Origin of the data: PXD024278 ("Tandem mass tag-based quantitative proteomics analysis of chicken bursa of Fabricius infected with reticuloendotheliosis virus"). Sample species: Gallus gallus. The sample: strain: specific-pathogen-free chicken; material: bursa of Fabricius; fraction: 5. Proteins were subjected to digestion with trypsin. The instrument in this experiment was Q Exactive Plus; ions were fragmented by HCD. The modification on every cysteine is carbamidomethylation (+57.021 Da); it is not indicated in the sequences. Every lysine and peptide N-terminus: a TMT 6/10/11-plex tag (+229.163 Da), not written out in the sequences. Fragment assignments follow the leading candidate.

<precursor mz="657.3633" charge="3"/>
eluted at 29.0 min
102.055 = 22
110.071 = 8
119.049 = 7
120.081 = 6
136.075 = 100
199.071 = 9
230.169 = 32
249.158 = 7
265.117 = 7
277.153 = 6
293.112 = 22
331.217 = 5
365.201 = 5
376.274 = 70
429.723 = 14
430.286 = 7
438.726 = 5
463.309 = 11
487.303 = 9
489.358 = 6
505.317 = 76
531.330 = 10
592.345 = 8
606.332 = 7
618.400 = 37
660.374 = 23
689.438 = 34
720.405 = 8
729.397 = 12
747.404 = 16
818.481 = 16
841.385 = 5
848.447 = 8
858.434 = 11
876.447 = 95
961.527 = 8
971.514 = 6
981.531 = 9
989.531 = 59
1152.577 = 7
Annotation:
- 102.055: immonium E
- 136.075: immonium Y
- 230.169: intact tag
- 249.158: internal-LY-CO
- 265.117: internal-YE-CO
- 277.153: internal-LY
- 293.112: internal-YE
- 331.217: b1
- 376.274: y1
- 430.286: b2
- 487.303: y2-H2O
- 505.317: y2
- 531.330: b3
- 618.400: y3
- 660.374: b4
- 689.438: y4
- 729.397: b5-H2O
- 747.404: b5
- 818.481: y5
- 848.447: a6
- 858.434: b6-H2O
- 876.447: b6
- 971.514: b7-H2O
- 981.531: y6
- 989.531: b7
Interpretation: TVTESELYEALEK, probability 0.99
Mods: only the fixed ones
Molecular formula: C82[13C]8H146N16[15N]2O30